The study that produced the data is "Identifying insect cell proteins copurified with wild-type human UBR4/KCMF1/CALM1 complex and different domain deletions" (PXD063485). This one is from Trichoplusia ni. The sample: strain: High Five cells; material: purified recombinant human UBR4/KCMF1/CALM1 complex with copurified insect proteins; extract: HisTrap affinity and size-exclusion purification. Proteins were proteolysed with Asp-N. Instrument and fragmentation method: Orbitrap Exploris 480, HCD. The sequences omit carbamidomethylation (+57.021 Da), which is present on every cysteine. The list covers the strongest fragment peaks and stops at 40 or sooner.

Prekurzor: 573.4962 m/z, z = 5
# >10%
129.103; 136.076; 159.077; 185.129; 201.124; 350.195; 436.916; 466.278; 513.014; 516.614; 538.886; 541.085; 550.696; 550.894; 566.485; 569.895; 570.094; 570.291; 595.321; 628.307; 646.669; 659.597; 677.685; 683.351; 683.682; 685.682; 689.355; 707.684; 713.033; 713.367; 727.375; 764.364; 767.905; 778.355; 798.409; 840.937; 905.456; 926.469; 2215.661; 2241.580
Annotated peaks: y3+ = 466.278 | y4+ = 595.321 | y10+++ = 436.916 | y13++ = 840.937 | y14++ = 905.456 | y15+++ = 646.669 | y16+++ = 689.355 | y17+++ = 713.033 | b5+ = 628.307 | b6+ = 727.375 | b7+ = 798.409 | b8+ = 926.469 | b17+++ = 685.682 | a2+ = 201.124 | precursor-H2O^5 = 569.895 | precursor-NH3^5 = 570.094 | Imm-Y = 136.076 | precursor-NH3^5 isotope = 570.291 | y17+++ isotope = 713.367
Top candidate: DLRENVAQKEDQEERITTLEKRY (prob. 90%)
Mods: none
Molecular formula: C120H199N37O44
Precursor error: -0.9 ppm
Share of listed intensity explained: 52%
Cleavages seen: 10 of 22
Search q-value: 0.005
Source protein: Liprin-alpha-1 isoform X1 (LOC113500255, A0A7E5W8E7)
Position in protein: 300-322
Species: Trichoplusia ni
Termini: one end was not made by the enzyme
Order not shown by the fragments: D1-N5, D11-E13, E14-T17, T18-L19, K21-Y23